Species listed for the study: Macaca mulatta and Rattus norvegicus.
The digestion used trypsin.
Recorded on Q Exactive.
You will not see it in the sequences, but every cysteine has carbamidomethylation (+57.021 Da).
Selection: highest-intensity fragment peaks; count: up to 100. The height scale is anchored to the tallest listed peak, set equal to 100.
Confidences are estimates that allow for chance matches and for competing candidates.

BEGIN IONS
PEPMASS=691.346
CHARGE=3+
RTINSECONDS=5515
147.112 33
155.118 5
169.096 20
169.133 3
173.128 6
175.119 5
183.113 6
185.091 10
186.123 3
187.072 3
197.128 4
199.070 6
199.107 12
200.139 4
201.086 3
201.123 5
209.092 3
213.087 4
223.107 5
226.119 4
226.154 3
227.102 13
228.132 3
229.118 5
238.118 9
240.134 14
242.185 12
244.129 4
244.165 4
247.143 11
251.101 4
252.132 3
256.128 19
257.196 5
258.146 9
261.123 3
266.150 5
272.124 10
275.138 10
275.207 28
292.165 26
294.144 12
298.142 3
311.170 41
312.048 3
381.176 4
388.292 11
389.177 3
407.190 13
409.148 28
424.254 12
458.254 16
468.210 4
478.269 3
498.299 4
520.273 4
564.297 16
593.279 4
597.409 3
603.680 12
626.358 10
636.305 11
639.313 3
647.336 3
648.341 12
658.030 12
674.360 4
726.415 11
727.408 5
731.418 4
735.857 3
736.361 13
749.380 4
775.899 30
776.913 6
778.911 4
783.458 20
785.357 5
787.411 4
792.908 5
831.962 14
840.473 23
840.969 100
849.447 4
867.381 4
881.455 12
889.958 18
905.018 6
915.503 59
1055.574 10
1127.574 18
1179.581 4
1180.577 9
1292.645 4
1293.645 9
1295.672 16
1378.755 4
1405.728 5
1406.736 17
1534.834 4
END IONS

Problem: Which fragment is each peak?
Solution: 147.11 y1 | 478.27 y4 | 731.42 y6 | 915.50 y8 | 458.25 y8^2 | 1127.57 y10 | 564.30 y10^2 | 1295.67 y12 | 648.34 y12^2 | 775.90 y15^2 | 409.15 b3 | 292.17 y2-H2O | 183.11 b2-H3PO4 | 311.17 b3-H3PO4 | 424.25 b4-H3PO4 | 238.12 internal PAS-H2O | 256.13 internal PAS | 266.15 internal PAP | 381.18 internal PAPD

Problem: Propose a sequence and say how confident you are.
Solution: S[+79.9663]LQLPASPAPDPSPRPAYK
ID confidence: 99%
Other candidates: none found

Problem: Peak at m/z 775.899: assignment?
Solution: That's y15^2 at m/z 775.899, in other words the last 15 residues (PASPAPDPSPRPAYK), charge 2+.